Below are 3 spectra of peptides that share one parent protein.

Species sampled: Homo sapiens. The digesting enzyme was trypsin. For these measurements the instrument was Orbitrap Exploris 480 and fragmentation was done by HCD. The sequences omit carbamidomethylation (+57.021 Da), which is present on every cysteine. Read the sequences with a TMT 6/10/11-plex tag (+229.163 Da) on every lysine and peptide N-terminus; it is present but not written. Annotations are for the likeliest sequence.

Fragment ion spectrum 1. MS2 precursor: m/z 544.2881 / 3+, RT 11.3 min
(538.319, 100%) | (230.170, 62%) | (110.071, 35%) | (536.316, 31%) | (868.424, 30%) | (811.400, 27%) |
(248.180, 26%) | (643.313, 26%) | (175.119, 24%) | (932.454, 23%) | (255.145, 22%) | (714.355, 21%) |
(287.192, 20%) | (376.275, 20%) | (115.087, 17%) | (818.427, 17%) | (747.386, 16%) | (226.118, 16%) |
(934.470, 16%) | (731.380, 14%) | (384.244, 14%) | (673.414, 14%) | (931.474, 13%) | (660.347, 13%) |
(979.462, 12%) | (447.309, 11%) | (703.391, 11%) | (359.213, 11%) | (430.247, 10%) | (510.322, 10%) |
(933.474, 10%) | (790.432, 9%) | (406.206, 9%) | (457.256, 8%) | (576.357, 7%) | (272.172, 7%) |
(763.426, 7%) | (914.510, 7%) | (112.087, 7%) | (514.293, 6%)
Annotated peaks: 175.119 is y(1), 272.172 is y(2), 457.256 is y(4), 643.313 is y(6), 714.355 is y(7), 811.400 is y(8), 406.206 is y(8)^2+, 868.424 is y(9), 287.192 is b(1), 384.244 is b(2), 538.319 is b(4), 763.426 is b(6), 255.145 is y(2)-NH3, 979.462 is y(10)-NH3, 510.322 is a(4), 226.118 is internal-PQ, 112.087 is immonium R-NH3, 230.170 is tag ion
Interpretation: GPPGPQGPAGEQGPR
ID confidence: 0.99
Also possible: none

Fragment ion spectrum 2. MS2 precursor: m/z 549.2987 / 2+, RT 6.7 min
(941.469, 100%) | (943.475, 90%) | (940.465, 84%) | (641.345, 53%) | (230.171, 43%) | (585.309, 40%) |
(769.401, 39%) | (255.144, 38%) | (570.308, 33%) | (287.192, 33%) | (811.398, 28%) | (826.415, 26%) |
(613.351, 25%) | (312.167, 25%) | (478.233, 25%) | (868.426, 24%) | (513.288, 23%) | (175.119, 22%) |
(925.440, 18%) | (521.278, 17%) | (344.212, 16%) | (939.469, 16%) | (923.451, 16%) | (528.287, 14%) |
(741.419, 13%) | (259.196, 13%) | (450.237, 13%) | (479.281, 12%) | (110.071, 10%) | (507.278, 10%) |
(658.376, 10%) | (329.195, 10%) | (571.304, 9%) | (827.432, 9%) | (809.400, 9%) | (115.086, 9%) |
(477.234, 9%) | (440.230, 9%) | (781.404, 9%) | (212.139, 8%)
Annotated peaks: 175.119 is y(1), 329.195 is y(3), 528.287 is y(5), 585.309 is y(6), 811.398 is y(8), 287.192 is b(1), 513.288 is b(3), 570.308 is b(4), 641.345 is b(5), 769.401 is b(6), 826.415 is b(7), 255.144 is y(2)-NH3, 312.167 is y(3)-NH3, 440.230 is y(4)-NH3, 809.400 is b(7)-NH3, 259.196 is a(1), 613.351 is a(5), 230.171 is tag ion
Interpretation: GPEGAQGPR
ID confidence: 0.99
Also possible: none

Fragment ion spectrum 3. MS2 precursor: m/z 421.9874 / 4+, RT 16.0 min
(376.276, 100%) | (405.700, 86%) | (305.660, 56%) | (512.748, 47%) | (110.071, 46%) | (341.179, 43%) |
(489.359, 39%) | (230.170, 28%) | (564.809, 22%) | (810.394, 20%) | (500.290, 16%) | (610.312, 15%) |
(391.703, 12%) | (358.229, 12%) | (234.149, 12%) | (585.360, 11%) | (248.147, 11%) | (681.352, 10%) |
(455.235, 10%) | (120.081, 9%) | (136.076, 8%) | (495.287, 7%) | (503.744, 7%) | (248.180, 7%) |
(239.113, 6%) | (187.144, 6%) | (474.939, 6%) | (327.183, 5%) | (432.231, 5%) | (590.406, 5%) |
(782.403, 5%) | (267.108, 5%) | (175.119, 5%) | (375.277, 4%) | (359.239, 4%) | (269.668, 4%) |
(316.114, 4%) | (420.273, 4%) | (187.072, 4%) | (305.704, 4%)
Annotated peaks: 376.276 is y(1), 489.359 is y(2), 590.406 is y(3), 358.229 is b(1), 495.287 is b(2), 248.147 is b(2)^2+, 610.312 is b(3), 305.660 is b(3)^2+, 681.352 is b(4), 341.179 is b(4)^2+, 810.394 is b(5), 405.700 is b(5)^2+, 455.235 is b(6)^2+, 512.748 is b(7)^2+, 503.744 is b(7)-H2O^2+, 782.403 is a(5), 187.072 is internal-DA, 316.114 is internal-DAE, 110.071 is immonium H, 230.170 is tag ion
Interpretation: QHDAEVDATLK
ID confidence: 0.99
Also possible: none

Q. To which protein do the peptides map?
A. Collagen alpha-1(II) chain (COL2A1, P02458).

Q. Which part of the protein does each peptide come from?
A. GPPGPQGPAGEQGPR (120-134), GPEGAQGPR (384-392), QHDAEVDATLK (1250-1260).

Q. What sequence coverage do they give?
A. The covered part amounts to 35 of 1487 residues (2%).